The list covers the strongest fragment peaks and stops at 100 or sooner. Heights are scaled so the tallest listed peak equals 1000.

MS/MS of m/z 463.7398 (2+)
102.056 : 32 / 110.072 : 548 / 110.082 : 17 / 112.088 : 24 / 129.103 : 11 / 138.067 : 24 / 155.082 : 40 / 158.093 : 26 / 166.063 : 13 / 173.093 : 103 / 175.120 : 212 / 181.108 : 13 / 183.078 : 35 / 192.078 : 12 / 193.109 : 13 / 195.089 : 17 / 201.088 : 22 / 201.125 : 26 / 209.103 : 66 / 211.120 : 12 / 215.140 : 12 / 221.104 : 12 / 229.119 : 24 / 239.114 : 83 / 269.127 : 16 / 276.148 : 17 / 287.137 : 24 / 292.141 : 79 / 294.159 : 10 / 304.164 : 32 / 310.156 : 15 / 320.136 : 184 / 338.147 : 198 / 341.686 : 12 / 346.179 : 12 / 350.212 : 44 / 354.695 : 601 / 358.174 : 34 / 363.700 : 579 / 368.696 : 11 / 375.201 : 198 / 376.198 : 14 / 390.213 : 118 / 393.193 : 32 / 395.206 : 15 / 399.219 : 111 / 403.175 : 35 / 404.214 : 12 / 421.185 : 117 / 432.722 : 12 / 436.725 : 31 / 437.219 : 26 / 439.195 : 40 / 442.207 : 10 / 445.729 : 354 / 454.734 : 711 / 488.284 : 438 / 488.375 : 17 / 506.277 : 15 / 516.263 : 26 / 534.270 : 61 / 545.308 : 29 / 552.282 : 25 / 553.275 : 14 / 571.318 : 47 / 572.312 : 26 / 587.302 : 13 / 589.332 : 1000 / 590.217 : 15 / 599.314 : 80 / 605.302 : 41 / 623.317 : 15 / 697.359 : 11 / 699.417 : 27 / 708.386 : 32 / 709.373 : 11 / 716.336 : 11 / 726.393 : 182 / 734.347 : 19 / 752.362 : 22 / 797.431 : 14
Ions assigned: none made
Peptide candidates: no confident match
Neutral mass: 925.465 Da

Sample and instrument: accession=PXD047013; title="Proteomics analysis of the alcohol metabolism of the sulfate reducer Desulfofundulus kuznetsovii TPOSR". The sample analysed here came from Desulfofundulus sp. TPOSR. Proteins were subjected to digestion with trypsin. The instrument in this experiment was Orbitrap Exploris 480; ions were fragmented by HCD.